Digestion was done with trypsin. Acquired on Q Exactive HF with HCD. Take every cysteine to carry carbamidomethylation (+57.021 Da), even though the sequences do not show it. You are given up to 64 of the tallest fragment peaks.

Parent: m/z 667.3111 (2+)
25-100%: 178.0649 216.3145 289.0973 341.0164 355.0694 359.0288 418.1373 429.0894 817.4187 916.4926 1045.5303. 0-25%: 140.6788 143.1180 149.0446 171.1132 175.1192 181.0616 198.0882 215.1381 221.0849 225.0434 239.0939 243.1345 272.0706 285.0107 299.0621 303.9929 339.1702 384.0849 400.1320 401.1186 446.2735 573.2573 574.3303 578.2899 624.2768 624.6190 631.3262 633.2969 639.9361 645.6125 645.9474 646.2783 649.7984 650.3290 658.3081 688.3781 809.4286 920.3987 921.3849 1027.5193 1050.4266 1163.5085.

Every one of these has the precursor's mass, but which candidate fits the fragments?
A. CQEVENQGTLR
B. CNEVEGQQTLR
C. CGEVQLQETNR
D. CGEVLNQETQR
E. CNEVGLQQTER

Choice A, CQEVENQGTLR. Ion types: b and y; matched: 9 for A, 1 for B, 1 for C, 1 for D and 1 for E.

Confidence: very high, 99%
Interpreted peaks:
| m/z | ion |
|---|---|
| 817.4187 | y(7) |
| 1045.5303 | y(9) |
| 916.4926 | y(8) |
| 289.0973 | b(2) |
| 418.1373 | b(3) |
| 658.3081 | precursor-18(2+) |
| 446.2735 | y(4) |
| 688.3781 | y(6) |
| 272.0706 | b(2)-17 |
| 175.1192 | y(1) |
| 401.1186 | b(3)-17 |
| 1027.5193 | y(9)-18 |
| 400.1320 | b(3)-18 |
| 574.3303 | y(5) |
| 578.2899 | y(10)-18(2+) |